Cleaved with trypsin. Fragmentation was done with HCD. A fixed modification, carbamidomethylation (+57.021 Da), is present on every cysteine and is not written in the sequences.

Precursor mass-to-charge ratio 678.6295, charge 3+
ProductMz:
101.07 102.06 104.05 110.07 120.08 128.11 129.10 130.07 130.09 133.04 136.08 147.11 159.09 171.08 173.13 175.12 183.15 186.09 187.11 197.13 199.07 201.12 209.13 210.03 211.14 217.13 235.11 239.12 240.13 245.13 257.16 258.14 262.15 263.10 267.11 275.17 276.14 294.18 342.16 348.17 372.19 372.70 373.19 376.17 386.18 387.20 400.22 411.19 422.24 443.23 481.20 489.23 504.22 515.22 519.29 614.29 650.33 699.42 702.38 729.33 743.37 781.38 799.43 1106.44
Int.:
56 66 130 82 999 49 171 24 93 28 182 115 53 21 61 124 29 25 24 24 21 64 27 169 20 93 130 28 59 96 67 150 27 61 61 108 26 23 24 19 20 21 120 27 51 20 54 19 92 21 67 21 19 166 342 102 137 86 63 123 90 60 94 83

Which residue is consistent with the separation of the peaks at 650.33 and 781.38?
The peaks are 131.05 apart, matching methionine (M) with residue mass 131.04.

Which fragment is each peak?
{"y1": 147.11, "y2": 275.17, "y3": 422.24, "y4": 519.29, "y5": 650.33, "y6": 781.38, "b3": 386.18, "b4": 515.22, "b5": 614.29, "b6": 729.33, "b9": 1106.44, "y1-H2O": 129.10, "y1-NH3": 130.09, "y2-H2O": 257.16, "y2-NH3": 258.14, "PF-CO internal": 217.13, "DF-CO internal": 235.11, "TH internal": 239.12, "PF internal": 245.13, "DF internal": 263.10, "HE internal": 267.11, "FQ internal": 276.14, "PFQ internal": 373.19, "MPF internal": 376.17, "HEVD internal": 481.20, "Q immonium": 101.07, "E immonium": 102.06, "M immonium": 104.05, "H immonium": 110.07, "F immonium": 120.08}

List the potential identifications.
FTHEVDFDDFMMPFQK
Assignment confidence: almost certain, 99%